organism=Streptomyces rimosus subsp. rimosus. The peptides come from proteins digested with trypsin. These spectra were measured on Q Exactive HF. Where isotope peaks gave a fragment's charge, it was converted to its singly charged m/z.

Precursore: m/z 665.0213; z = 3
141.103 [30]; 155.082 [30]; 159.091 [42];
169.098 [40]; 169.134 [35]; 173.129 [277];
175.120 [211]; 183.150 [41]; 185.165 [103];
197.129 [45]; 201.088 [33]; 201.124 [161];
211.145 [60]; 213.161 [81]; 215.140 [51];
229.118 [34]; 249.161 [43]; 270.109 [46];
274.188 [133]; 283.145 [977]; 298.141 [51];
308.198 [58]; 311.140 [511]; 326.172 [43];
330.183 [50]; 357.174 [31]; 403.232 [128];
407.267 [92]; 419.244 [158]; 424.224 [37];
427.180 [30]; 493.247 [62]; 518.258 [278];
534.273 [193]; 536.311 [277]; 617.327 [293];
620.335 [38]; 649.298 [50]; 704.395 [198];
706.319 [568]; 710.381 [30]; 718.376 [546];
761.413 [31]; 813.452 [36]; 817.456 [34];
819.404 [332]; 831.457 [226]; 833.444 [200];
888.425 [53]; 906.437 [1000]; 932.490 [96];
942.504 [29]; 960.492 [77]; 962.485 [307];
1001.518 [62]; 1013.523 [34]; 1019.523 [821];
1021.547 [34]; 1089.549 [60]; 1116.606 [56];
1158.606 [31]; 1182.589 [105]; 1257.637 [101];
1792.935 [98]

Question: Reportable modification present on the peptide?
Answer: Modifications to report: none.

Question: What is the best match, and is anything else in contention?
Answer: SLPPLVEPAEELTVDEVR
Probability: 99%

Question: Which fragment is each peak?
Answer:
173.129	a2
175.120	y1
201.124	b2
274.188	y2
298.141	internal EPA
308.198	internal LPP
326.172	internal VEP
403.232	y3
407.267	internal PPLV
427.180	internal EPAE
518.258	y4
536.311	internal PPLVE
617.327	y5
718.376	y6
813.452	y7-H2O
831.457	y7
1089.549	y9
1257.637	y11
1792.935	y16

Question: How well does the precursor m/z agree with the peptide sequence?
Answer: theoretical_mz=665.0211; error=+0.3 ppm.

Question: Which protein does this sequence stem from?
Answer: Adenylyltransferase/sulfurtransferase MoeZ (moeZ, A0ABY3Z0B4), residues 36 to 53.

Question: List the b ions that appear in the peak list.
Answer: b2.

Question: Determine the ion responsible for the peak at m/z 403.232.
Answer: m/z 403.232 = y3; the last 3 residues (EVR), charge 1+.